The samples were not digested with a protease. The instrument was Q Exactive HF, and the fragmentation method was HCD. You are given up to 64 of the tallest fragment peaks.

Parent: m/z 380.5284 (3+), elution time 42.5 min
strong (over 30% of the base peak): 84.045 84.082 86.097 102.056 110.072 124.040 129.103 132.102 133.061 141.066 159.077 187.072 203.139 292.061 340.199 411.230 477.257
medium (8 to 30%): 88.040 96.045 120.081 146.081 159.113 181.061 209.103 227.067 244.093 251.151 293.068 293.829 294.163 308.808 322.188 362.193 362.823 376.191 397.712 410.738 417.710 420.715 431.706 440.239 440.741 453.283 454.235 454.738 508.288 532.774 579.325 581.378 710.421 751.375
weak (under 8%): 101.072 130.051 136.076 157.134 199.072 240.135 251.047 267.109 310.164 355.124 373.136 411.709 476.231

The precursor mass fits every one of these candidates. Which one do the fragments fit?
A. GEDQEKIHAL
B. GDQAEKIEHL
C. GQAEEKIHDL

Choose A, GEDQEKIHAL. b and y ions matched to peaks: 8 for A, 1 for B and 1 for C.

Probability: 0.99
Interpreted peaks: y1 at 132.10; y2 at 203.14; y3 at 340.20; y4 at 453.28; y5 at 581.38; y6 at 710.42; y8^2 at 477.26; b2 at 187.07; y3-H2O at 322.19; y7-H2O^2 at 410.74; y7-NH3^2 at 411.23; y9-H2O^2 at 532.77; a2 at 159.08; internal EDQ-H2O at 355.12; internal EDQ at 373.14; internal EKIH at 508.29; immonium E-H2O at 84.05; immonium K-NH3 at 84.08; immonium L/I at 86.10; immonium D at 88.04; immonium Q at 101.07; immonium E at 102.06; immonium H at 110.07